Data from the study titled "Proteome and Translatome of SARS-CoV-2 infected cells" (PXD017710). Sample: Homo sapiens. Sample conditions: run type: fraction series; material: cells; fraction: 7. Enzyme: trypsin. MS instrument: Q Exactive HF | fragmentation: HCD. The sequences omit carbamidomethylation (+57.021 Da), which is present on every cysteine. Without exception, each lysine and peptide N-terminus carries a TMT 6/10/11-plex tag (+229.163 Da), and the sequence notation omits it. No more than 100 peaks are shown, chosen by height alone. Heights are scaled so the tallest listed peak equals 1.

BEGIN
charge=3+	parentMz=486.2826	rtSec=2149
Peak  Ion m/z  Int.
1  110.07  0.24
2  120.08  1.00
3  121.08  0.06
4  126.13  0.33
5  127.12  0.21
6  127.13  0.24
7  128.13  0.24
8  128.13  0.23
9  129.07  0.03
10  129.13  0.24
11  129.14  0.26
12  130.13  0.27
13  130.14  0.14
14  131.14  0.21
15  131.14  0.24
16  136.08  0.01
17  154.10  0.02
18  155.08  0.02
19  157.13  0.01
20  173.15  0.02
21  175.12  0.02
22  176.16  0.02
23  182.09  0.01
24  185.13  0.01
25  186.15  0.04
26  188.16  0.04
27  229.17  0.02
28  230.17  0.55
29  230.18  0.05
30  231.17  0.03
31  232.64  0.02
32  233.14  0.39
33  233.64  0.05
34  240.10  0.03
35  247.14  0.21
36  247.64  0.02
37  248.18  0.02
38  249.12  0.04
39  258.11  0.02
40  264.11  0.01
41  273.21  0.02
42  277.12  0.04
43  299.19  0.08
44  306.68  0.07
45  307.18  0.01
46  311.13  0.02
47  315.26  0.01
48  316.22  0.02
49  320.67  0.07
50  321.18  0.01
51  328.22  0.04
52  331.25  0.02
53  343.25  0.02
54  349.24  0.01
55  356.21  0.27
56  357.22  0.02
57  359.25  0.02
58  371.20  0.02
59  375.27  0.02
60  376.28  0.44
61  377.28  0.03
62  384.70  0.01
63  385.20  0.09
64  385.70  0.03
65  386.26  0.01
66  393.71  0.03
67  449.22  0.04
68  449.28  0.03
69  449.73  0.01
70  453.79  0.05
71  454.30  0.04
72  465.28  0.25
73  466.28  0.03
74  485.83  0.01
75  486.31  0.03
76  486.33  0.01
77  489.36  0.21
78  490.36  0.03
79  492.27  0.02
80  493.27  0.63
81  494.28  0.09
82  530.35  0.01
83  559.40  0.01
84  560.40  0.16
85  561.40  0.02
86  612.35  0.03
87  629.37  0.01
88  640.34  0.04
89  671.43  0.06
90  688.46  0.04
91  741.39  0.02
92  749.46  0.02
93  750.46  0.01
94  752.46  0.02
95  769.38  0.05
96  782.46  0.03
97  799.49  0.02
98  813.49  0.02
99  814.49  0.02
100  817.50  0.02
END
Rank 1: S[Dehydrated]GHFEQAIK
Confidence in the match: 90%
Calculated monoisotopic mass: 1455.8240 Da
Mass error: +1.4 ppm
Backbone bonds with an ion: 8 of 8
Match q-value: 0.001
Neutral mass: 1455.826 Da
Ions assigned: 110.07: imm H, 120.08: imm F, 121.08: imm F isotope, 126.13: tag reporter, 127.12: tag reporter, 127.13: tag reporter, 128.13: tag reporter, 128.13: tag reporter, 129.13: tag reporter, 129.14: tag reporter, 130.13: tag reporter, 130.14: tag reporter, 131.14: tag reporter, 131.14: tag reporter, 157.13: internal AI-CO, 185.13: internal AI, 230.17: whole tag, 231.17: whole tag isotope, 240.10: internal EQ-H2O, 247.14: b3 2+, 247.64: b3 2+ isotope, 249.12: internal FE-CO, 258.11: internal EQ, 277.12: internal FE, 299.19: b1, 320.67: b4 2+, 321.18: b4 2+ isotope, 328.22: a2, 356.21: b2, 357.22: b2 isotope, 359.25: y1-NH3, 376.28: y1, 377.28: y1 isotope, 385.20: b5 2+, 385.70: b5 2+ isotope, 449.22: b6 2+, 449.73: b6 2+ isotope, 465.28: a3, 466.28: a3 isotope, 489.36: y2, 490.36: y2 isotope, 493.27: b3, 494.28: b3 isotope, 560.40: y3, 561.40: y3 isotope, 612.35: a4, 640.34: b4, 671.43: y4-NH3, 688.46: y4, 741.39: a5, 769.38: b5, 799.49: y5-H2O, 817.50: y5